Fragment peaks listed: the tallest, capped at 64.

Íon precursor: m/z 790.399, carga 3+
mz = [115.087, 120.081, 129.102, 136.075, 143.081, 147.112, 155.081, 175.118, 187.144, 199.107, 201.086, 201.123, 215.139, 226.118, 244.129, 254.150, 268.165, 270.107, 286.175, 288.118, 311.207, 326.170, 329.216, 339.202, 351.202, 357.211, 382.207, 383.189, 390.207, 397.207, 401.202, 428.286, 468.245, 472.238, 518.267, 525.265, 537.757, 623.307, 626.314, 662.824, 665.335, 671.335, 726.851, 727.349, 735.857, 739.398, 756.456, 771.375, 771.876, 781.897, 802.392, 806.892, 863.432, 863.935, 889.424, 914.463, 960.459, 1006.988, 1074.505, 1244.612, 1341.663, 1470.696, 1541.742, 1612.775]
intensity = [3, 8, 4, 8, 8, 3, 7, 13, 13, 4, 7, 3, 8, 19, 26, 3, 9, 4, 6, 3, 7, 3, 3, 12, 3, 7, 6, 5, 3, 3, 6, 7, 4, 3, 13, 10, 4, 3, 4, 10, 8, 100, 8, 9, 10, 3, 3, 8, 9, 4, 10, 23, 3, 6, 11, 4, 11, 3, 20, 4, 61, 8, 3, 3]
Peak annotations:
175.12	y1 +R
390.21	y4 +GAS
518.27	y6 +GA
665.34	y7 +F
802.39	y8 +H
889.42	y9 +S
960.46	y10 +A
1074.51	y11 +N
537.76	y11++
1244.61	y13 +GI
1341.66	y14 +P
671.34	y14++
1470.70	y15 +E
735.86	y15++
1541.74	y16 +A
771.38	y16++
1612.78	y17 +A
806.89	y17++
863.43	y18++ +L
1006.99	y21++ +GET
143.08	b2 +AA
244.13	b3 +T
357.21	b4 +L
662.82	y14-NH3++
726.85	y15-H2O++
727.35	y15-NH3++
226.12	b3-H2O
339.20	b4-H2O
525.27	b6-H2O
626.31	b7-H2O
739.40	b8-H2O
115.09	a2
329.22	a4
155.08	internal-PG
187.14	internal-TL-CO
201.09	internal-AE
215.14	internal-TL
268.17	internal-PGI
270.11	internal-GET-H2O
286.18	internal-ATL
288.12	internal-GET
382.21	internal-PGIN
397.21	internal-EPGI
401.20	internal-TLGE
120.08	imm(F)
771.88	y16++ iso1
863.94	y18++ iso1
What it could be:
1. AATLGETLAAEPGINASHFGAGASR 0.99
Mods: none; Molecular formula: C101H161N31O35; Calculated monoisotopic mass: 2368.1771 Da; Explained intensity: 88%; Neutral mass: 2368.175 Da; Order taken from the database: G5-T7, G13-I14, G20-A21, G22-S24

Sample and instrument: The peptides result from digestion with trypsin. Instrument of acquisition: Q Exactive HF.